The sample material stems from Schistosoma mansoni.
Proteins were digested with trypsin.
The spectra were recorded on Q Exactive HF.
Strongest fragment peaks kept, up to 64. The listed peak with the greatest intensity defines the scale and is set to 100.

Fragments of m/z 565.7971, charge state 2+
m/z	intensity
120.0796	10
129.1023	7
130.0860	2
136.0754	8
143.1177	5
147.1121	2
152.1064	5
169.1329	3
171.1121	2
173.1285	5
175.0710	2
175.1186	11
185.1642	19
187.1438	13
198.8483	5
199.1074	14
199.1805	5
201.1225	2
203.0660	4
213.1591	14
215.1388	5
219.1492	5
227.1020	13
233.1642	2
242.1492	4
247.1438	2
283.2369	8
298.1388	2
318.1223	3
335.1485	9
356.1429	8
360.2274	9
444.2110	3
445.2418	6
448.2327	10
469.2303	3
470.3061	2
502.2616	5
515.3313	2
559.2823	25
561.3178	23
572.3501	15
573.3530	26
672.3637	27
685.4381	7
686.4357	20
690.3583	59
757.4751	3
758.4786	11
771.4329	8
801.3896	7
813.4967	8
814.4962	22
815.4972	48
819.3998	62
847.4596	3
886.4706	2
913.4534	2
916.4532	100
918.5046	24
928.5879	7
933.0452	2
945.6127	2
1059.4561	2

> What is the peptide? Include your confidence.
LTPEELLC[Carbamidomethyl]R
Posterior probability: 0.99
Other candidates: -

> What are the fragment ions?
175.1186 is y1, 335.1485 is y2, 448.2327 is y3, 561.3178 is y4, 690.3583 is y5, 819.3998 is y6, 916.4532 is y7, 215.1388 is b2, 318.1223 is y2-NH3, 801.3896 is y6-H2O, 187.1438 is a2, 171.1121 is int(TP-CO), 199.1074 is int(TP), 227.1020 is int(PE), 356.1429 is int(PEE), 469.2303 is int(PEEL)
Probably co-isolated: VIFVLGGPGSGK (2+, m/z 565.83): 147.1121 is y1, 213.1591 is b2, 360.2274 is b3, 445.2418 is y5, 502.2616 is y6, 559.2823 is y7, 672.3637 is y8, 771.4329 is y9, 918.5046 is y10